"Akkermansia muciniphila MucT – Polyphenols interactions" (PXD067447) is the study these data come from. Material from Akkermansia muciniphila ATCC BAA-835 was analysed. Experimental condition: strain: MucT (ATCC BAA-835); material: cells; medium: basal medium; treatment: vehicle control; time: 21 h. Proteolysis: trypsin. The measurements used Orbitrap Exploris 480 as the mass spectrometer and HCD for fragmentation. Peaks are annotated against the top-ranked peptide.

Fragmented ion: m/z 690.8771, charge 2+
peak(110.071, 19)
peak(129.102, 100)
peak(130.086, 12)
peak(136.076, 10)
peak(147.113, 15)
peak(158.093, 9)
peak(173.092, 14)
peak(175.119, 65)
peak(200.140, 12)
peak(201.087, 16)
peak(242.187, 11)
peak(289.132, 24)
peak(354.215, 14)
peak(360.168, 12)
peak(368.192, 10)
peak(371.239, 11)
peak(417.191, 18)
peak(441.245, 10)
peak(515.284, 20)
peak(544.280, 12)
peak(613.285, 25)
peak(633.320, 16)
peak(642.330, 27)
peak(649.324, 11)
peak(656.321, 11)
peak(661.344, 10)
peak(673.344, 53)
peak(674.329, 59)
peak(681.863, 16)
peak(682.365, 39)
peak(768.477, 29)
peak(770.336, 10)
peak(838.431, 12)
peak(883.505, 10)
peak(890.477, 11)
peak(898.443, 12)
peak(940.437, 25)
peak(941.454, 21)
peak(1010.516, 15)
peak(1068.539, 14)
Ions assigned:
175.119 y1 +R
371.239 y3 +PV
768.477 y7
883.505 y8 +D
613.285 b5
1010.516 b9
158.093 y1-NH3
354.215 y3-NH3
682.365 precursor-NH3²⁺
110.071 Imm-H
Peptide: GRFHDLNGIPVR (90%)
Modifications: none
Error: -1.9 ppm
Matched intensity: 28%
Cleavages seen: 4 of 11
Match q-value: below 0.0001
Organism: Akkermansia muciniphila